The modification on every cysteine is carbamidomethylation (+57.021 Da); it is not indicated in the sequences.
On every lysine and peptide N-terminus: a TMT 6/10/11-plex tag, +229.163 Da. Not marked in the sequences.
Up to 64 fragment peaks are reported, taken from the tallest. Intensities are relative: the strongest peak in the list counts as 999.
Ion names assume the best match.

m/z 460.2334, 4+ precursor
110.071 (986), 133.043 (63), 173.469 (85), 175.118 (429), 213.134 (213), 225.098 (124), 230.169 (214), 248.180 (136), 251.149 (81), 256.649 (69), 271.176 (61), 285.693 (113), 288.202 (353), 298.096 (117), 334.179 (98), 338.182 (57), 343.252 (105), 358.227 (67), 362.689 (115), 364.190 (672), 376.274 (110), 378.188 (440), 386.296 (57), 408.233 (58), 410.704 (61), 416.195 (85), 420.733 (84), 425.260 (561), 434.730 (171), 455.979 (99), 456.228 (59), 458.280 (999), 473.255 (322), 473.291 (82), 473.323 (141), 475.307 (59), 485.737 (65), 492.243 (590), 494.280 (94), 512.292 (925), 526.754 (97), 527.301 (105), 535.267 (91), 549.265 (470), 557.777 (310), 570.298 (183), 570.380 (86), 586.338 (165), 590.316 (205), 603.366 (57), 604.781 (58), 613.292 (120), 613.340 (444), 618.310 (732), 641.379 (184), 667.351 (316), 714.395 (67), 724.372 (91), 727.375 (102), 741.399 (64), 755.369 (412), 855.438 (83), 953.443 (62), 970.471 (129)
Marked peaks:
y1 175.12
y2 288.20
y3 425.26
y3++ 213.13
y4 512.29
y4++ 256.65
y5 613.34
y6 741.40
y7 855.44
y8 970.47
y8++ 485.74
b1 343.25
b2 458.28
b3 618.31
b4 755.37
b4++ 378.19
b5++ 434.73
b6++ 492.24
b7++ 549.27
b8++ 613.29
y2-NH3 271.18
y3-NH3 408.23
y4-H2O 494.28
y6-NH3 724.37
y6-NH3++ 362.69
y8-NH3 953.44
b8-NH3++ 604.78
a3 590.32
a4 727.38
prec-NH3++++ 455.98
internal SH 225.10
internal HI 251.15
internal CH 298.10
internal SHL 338.18
imm(H) 110.07
imm(C(cam)) 133.04
cleaved tag 230.17
prec-NH3++++ isotope 456.23
Peptide: LDCHIDNQTSHLR
Certainty: high
Could also be: none
Mods: only the fixed ones
Monoisotopic mass: 1836.9104 Da
Intensity explained: 72%
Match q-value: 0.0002
Protein match: Ubiquitin carboxyl-terminal hydrolase (CTHT_0011600, G0S0X7)
Position in protein: 270-282
Stretches of unproven order: none
Another precursor seems to contribute: QDLQPPSNPR (3+), giving b2 473.26, y5 570.30, b3 586.34, y6 667.35, b4 714.40

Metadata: The biological source of the sample is Thermochaetoides thermophila. Recorded for this sample: strain: CGMCC 3.17990; material: mycelium; medium: CCM medium; time: 3 days growth; temperature: 30, 50 and 55 °C mixed in one TMT set; fraction: 14. The enzyme used for digestion was trypsin. Acquisition: HCD on Q Exactive Plus.